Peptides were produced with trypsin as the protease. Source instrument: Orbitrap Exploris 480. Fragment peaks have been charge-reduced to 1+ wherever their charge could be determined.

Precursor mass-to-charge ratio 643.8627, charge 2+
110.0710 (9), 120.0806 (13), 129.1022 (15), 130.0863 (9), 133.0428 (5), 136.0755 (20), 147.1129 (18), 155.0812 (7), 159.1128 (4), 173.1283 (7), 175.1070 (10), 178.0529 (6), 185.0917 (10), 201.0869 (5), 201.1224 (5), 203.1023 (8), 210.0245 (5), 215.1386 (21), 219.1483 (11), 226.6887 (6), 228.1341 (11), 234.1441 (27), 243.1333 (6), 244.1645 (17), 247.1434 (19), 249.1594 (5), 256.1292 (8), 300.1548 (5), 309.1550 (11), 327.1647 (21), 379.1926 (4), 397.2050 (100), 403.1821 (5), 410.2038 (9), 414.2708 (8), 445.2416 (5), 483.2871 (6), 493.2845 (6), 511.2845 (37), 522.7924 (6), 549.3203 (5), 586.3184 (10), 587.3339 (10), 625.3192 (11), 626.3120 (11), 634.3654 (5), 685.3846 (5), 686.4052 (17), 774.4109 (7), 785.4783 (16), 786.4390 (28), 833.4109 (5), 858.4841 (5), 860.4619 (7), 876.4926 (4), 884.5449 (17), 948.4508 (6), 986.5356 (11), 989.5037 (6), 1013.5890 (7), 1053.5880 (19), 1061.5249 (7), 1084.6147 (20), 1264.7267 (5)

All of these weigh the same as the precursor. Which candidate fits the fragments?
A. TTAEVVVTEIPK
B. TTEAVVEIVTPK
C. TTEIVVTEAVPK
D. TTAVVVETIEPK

Answer: A

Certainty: 99%
Assignments:
y1 +K 147.1129
y2 +P 244.1645
y5 +TEI 587.3339
y6 +V 686.4052
y7 +V 785.4783
y8 +V 884.5449
y9 +E 1013.5890
y10 +A 1084.6147
b2 +TT 203.1023
b4 +AE 403.1821
y1-H2O 129.1022
y1-NH3 130.0863
b2-H2O 185.0917
b3-H2O 256.1292
a2 175.1070
int. AEV 300.1548